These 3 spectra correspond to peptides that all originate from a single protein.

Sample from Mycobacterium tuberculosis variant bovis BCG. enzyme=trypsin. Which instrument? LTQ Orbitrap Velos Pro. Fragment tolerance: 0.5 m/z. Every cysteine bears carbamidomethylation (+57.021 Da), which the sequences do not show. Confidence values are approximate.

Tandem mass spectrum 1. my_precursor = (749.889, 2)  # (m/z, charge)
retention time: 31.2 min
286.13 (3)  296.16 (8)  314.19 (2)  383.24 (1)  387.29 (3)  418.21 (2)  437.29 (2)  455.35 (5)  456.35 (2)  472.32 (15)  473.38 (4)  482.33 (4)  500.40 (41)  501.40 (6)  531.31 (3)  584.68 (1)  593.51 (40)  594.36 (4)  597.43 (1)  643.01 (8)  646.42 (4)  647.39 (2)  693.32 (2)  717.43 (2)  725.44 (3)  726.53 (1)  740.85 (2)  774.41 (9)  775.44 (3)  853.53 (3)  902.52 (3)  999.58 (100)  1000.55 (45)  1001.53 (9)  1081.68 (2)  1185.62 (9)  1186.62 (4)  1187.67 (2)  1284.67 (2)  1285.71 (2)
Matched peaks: 999.58: y9+, 1000.55: y9+ iso1, 500.40: b4+, 593.51: y10++, 472.32: a4+, 774.41: y7+, 1185.62: y10+, 643.01: y11++, 296.16: b3-H2O+, 501.40: b4+ iso1, 482.33: b4-H2O+, 1186.62: y10+ iso1, 646.42: y5+, 902.52: y8+, 725.44: b6+, 775.44: y7+ iso1, 286.13: a3+, 853.53: b8+, 531.31: y4+, 693.32: y12++, 314.19: b3+, 1284.67: y11+, 418.21: y3+, 647.39: y5+ iso1, 1285.71: y11+ iso1, 1081.68: b10+, 726.53: b6+ iso1, 597.43: b5+
Proposed peptide: ITVWPQGADIQDR - 0.99

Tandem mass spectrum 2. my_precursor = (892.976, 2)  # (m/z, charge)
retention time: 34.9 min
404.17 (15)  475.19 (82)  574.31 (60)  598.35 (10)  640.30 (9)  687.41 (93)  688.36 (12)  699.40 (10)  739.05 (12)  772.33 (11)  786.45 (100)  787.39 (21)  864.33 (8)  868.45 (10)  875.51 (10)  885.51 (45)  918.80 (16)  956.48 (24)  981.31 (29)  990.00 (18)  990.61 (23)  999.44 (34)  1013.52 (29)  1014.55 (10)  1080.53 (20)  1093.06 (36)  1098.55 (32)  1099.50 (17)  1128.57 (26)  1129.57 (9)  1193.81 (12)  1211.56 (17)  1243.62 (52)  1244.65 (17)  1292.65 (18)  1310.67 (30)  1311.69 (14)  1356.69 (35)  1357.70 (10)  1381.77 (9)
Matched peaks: 786.45: y7+, 687.41: y6+, 475.19: y4+, 574.31: y5+, 1243.62: y12+, 885.51: y8+, 1356.69: y13+, 999.44: b10+, 1098.55: b11+, 1310.67: b13+, 1013.52: y10+, 1128.57: y11+, 956.48: y9+, 787.39: y7+ iso1, 1080.53: b11-H2O+, 1292.65: b13-H2O+, 1211.56: b12+, 1099.50: b11+ iso1, 1244.65: y12+ iso1, 404.17: y3+, 1311.69: b13+ iso1, 688.36: y6+ iso1, 772.33: b7+, 1357.70: y13+ iso1, 868.45: y8-NH3+, 1014.55: y10+ iso1, 1129.57: y11+ iso1, 1381.77: b14+, 640.30: b6-NH3+
Proposed peptide: IESVLDDGAVVLVANDR - 0.99

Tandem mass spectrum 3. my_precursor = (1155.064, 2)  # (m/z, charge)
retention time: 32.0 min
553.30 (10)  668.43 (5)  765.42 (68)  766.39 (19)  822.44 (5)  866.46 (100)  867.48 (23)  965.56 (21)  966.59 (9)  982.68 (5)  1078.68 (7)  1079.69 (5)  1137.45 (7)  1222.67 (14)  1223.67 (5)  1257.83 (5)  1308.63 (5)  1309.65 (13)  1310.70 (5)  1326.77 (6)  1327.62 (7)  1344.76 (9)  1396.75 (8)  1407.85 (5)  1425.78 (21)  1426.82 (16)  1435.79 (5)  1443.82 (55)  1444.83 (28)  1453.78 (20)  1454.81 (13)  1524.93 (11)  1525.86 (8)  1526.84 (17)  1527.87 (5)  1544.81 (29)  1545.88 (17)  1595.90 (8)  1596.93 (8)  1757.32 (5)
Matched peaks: 866.46: y7+, 765.42: y6+, 1443.82: b16+, 1544.81: b17+, 1444.83: b16+ iso1, 867.48: y7+ iso1, 1425.78: b16-H2O+, 965.56: y8+, 1453.78: y14+, 766.39: y6+ iso1, 1526.84: b17-H2O+, 1545.88: b17+ iso1, 1426.82: b16-H2O+ iso1, 1222.67: y11+, 1309.65: y12+, 1454.81: y14+ iso1, 1524.93: y15+, 553.30: y4+, 1344.76: b15+, 966.59: y8+ iso1, 1396.75: y13+, 1525.86: y15+ iso1, 1596.93: y16+ iso1, 1595.90: y16+, 1078.68: y9+, 1327.62: b15-NH3+, 1326.77: b15-H2O+, 668.43: y5+, 1310.70: y12+ iso1, 1435.79: y14-H2O+, 982.68: b11-H2O+, 1223.67: y11+ iso1, 1079.69: y9+ iso1
Proposed peptide: SVDVVDVAAGSSGSLVTPDSYQR - 0.99

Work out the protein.
Uncharacterized lipoprotein Rv2585c (Rv2585c, P9WL77).

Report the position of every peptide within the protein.
IESVLDDGAVVLVANDR (241-257), ITVWPQGADIQDR (268-280), SVDVVDVAAGSSGSLVTPDSYQR (285-307).

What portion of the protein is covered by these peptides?
Coverage: 53 of 557 residues, 10%.